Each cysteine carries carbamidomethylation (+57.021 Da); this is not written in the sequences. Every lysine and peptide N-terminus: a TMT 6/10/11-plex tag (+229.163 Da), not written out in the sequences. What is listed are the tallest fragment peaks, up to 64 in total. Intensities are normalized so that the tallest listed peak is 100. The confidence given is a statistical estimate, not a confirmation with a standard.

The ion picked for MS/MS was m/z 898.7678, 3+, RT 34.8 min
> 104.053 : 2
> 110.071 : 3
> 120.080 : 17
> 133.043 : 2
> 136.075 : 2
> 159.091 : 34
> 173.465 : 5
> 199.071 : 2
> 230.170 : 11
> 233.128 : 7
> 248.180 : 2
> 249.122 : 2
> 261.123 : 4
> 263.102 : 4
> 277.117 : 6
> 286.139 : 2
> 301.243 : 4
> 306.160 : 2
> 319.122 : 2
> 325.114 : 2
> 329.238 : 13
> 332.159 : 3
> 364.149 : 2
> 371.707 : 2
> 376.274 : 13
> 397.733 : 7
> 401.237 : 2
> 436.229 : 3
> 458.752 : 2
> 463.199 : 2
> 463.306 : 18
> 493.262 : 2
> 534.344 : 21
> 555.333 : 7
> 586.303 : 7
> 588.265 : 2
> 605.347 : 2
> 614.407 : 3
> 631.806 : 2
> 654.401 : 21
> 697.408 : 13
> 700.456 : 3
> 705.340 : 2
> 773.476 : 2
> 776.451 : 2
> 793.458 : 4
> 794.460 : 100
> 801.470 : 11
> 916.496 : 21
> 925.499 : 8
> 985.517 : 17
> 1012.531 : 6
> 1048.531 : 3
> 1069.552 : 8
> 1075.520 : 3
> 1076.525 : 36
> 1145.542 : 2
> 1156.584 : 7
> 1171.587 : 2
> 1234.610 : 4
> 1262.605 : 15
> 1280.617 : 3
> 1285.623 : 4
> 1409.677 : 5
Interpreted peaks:
y5+: 794.460
b7+: 1076.525
immonium W: 159.091
y3+: 534.344
b6+: 916.496
b4+: 654.401
y2+: 463.306
immonium F: 120.080
b8+: 1262.605
y4+: 697.408
y1+: 376.274
b1+: 329.238
cleaved tag: 230.170
b5+: 801.470
y8+: 1069.552
y6+: 925.499
y5++: 397.733
int. PY-CO: 233.128
b3+: 555.333
y9+: 1156.584
y7+: 1012.531
int. FE: 277.117
b9+: 1409.677
int. PY: 261.123
y10+: 1285.623
a8+: 1234.610
int. FD: 263.102
a1+: 301.243
a7+: 1048.531
int. PYA: 332.159
immonium C(cam): 133.043
immonium Y: 136.075
int. FE-CO: 249.122
int. WFE: 463.199
y5-H2O+: 776.451
int. PEVFD: 588.265
int. FES: 364.149
a5+: 773.476
immonium M: 104.053
Candidates, best first: {"VPEVFDCWFESGSMPYASK": "99%"}
Modifications: only the fixed ones
Formula: C118[13C]8H182N24[15N]2O35S2
Mass error: -3.5 ppm
Intensity explained: 84%
Source protein: Isoleucine--tRNA ligase, cytoplasmic (CTHT_0007350, G0RYN8)
Position in protein: 518-536

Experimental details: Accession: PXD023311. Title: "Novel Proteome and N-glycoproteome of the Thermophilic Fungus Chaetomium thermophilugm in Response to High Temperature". The sample is from Thermochaetoides thermophila. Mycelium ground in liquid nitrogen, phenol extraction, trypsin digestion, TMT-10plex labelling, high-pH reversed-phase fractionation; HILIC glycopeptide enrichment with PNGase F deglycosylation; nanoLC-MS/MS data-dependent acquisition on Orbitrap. The sample: strain: CGMCC 3.17990; material: mycelium; medium: CCM medium; time: 3 days growth; temperature: 30, 50 and 55 °C mixed in one TMT set; fraction: 9. Enzyme: trypsin. The measurements used Q Exactive Plus as the mass spectrometer and HCD for fragmentation.